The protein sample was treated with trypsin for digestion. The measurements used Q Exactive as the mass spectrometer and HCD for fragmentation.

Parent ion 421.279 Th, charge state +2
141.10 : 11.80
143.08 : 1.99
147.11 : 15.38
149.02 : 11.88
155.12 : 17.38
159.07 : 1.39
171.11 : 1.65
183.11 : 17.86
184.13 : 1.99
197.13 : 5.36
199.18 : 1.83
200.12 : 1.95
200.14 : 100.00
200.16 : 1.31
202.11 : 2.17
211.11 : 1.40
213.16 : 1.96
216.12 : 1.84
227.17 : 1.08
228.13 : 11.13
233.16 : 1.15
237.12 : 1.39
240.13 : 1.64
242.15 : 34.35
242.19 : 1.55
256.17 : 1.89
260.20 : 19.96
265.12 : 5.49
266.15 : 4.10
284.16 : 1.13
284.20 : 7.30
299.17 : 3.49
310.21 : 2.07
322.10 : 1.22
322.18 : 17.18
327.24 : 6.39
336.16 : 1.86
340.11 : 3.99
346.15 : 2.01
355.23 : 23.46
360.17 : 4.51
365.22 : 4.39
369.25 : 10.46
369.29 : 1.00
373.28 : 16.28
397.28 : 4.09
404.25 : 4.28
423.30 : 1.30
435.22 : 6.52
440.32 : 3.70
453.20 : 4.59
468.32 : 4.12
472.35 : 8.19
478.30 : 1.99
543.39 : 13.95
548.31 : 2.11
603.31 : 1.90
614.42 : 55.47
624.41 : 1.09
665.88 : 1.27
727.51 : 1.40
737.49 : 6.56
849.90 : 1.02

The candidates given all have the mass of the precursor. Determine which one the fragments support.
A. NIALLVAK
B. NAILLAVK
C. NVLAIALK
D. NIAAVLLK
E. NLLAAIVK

The answer is D, NIAAVLLK.

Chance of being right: 0.99
What each peak is: a2 at 200.14, y6 at 614.42, internal AAV at 242.15, internal IAAV at 355.23, y2 at 260.20, y3 at 373.28, y1 at 147.11, y5 at 543.39, b2 at 228.13, y4 at 472.35, internal AVL at 284.20, internal AVLL at 397.28, b3 at 299.17, internal AA at 143.08, internal VL at 213.16, internal IAA at 256.17, internal LL-CO at 199.18, internal AV at 171.11, y2-H2O at 242.19, b2-NH3 at 211.11, y7 at 727.51, internal LL at 227.17